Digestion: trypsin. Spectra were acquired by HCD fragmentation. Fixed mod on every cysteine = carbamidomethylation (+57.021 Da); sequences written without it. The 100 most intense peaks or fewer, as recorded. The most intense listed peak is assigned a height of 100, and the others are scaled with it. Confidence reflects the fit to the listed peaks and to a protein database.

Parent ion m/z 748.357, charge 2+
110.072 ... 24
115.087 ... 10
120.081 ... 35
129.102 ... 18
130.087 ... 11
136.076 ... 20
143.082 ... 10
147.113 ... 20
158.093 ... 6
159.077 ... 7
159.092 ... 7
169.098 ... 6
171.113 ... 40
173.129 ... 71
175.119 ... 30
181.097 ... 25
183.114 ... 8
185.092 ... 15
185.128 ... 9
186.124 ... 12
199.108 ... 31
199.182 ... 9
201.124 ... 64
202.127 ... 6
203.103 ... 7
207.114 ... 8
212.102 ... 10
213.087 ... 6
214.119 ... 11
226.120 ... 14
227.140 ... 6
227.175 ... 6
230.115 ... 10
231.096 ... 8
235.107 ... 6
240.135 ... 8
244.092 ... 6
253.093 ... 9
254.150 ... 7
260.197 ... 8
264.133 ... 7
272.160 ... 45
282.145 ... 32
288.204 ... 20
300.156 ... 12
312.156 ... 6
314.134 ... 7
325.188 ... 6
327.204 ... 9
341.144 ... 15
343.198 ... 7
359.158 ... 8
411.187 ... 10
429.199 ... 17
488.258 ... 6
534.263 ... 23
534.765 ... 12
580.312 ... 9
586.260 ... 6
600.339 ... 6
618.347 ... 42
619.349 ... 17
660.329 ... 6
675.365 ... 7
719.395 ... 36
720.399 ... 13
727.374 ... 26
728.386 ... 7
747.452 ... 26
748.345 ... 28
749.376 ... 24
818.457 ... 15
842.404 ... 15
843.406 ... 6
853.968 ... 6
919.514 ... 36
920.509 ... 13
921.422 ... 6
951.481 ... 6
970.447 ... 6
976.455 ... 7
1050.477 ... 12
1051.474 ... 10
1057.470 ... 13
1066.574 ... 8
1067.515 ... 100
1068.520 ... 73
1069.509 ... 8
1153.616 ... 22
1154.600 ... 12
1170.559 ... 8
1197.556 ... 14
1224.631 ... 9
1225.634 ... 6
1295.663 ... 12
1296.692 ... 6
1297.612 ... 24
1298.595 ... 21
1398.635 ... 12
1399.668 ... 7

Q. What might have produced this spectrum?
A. PTTEPQDFYELR
Chance of being right: 0.99

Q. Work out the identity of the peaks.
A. 120.081 -> F immonium; 136.076 -> Y immonium; 158.093 -> y1-NH3; 171.113 -> a2; 175.119 -> y1; 181.097 -> b2-H2O; 199.108 -> b2; 272.160 -> a3; 282.145 -> b3-H2O; 288.204 -> y2; 300.156 -> b3; 341.144 -> int(PQD); 411.187 -> b4-H2O; 429.199 -> b4; 534.263 -> y8^2; 534.765 -> y8^2 13C; 580.312 -> y4; 727.374 -> y5; 842.404 -> y6; 843.406 -> y6 13C; 1067.515 -> y8; 1068.520 -> y8 13C; 1297.612 -> y10

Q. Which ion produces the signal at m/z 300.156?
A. The peak at m/z 300.156 belongs to b3, i.e. the first 3 residues (PTT), charge 1+.

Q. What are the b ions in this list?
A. b2, b3 and b4.

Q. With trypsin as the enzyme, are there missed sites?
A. There are none.